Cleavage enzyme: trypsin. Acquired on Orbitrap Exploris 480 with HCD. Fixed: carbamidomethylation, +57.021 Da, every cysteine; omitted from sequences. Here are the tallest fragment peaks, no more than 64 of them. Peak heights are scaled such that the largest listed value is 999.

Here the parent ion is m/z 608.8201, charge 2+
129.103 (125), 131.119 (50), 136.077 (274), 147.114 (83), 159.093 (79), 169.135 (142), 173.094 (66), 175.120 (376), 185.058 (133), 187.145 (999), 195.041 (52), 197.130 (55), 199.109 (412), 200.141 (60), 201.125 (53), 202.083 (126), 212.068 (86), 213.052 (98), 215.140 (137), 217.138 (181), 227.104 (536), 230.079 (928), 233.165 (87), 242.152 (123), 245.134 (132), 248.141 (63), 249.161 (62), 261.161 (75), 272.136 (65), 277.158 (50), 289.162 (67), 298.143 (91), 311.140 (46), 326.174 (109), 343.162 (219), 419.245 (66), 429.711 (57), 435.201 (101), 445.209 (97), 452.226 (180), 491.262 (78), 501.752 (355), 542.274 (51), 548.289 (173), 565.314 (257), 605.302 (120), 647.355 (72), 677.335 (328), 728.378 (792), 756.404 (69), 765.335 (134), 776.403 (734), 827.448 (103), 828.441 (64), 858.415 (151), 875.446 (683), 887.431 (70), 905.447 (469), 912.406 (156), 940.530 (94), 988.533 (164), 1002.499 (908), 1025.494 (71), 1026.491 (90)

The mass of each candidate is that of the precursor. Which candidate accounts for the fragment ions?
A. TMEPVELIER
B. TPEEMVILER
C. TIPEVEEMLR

The answer is C. How many b and y ions match? 1 for A, 2 for B and 9 for C.

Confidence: high
Fragment matches:
y1: 175.120
a2: 187.145
b2-H2O: 197.130
b2: 215.140
internal PEV: 326.174
y3: 419.245
y8 2+: 501.752
y4: 548.289
y5: 677.335
y6: 776.403
y7-H2O: 887.431
y7: 905.447
y8: 1002.499
Probable second peptide in the scan: DNLFYIYNR/2 at m/z 609.30, with b2 230.079, y2 289.162, b3 343.162, y3 452.226, y4 565.314, y5 728.378, y6 875.446, y7 988.533